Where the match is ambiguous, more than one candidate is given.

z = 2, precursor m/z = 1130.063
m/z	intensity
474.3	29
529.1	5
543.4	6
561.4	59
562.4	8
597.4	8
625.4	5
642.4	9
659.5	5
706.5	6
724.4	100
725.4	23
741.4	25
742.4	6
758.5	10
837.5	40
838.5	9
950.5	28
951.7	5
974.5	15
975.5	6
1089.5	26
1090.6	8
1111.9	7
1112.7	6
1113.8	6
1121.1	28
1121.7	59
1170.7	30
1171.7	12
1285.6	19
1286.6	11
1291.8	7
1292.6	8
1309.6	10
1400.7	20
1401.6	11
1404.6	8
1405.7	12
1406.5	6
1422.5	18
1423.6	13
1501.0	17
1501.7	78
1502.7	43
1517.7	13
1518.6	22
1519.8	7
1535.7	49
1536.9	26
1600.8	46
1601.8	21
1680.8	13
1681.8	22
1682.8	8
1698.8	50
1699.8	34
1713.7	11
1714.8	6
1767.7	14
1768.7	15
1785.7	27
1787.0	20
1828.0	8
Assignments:
474.3 y_4
561.4 y_5 +S
724.4 y_6 +Y
837.5 y_7 +I
950.5 y_8 +L
1113.8 y_9 +Y
1170.7 y_10 +G
1285.6 y_11 +D
1400.7 y_12 +D
1501.7 y_13 +T
1600.8 y_14 +V
1828.0 y_16 +NL
659.5 b_6
758.5 b_7 +V
974.5 b_9 +TD
1089.5 b_10 +D
1309.6 b_12 +GY
1535.7 b_14 +LI
1698.8 b_15 +Y
1785.7 b_16 +S
543.4 y_5-H2O
706.5 y_6-H2O
529.1 b_5-NH3
642.4 b_6-NH3
741.4 b_7-NH3
1291.8 b_12-H2O
1292.6 b_12-NH3
1405.7 b_13-NH3
1517.7 b_14-H2O
1680.8 b_15-H2O
1681.8 b_15-NH3
1121.1 p-H2O²⁺
562.4 y_5 13C
725.4 y_6 13C
742.4 b_7-NH3 13C
838.5 y_7 13C
951.7 y_8 13C
975.5 b_9 13C
1090.6 b_10 13C
1171.7 y_10 13C
1286.6 y_11 13C
1401.6 y_12 13C
1406.5 b_13-NH3 13C
1502.7 y_13 13C
1601.8 y_14 13C
1682.8 b_15-NH3 13C
1699.8 b_15 13C
Sequence: IGNFNLVTDDGYLIYSPETK 0.99
Molecular formula: C103H155N23O34 | Theoretical neutral mass: 2258.1107 Da | Bond coverage: 12 of 19 | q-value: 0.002 | Precursor neutral mass: 2258.111 Da | Order not shown by the fragments: I1-F4, N5-L6, P17-K20

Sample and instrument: Digestion of the proteins employed trypsin. The instrument was LTQ Orbitrap, and the fragmentation method was CID. Low-resolution MS/MS; allow 0.5 m/z on fragment masses.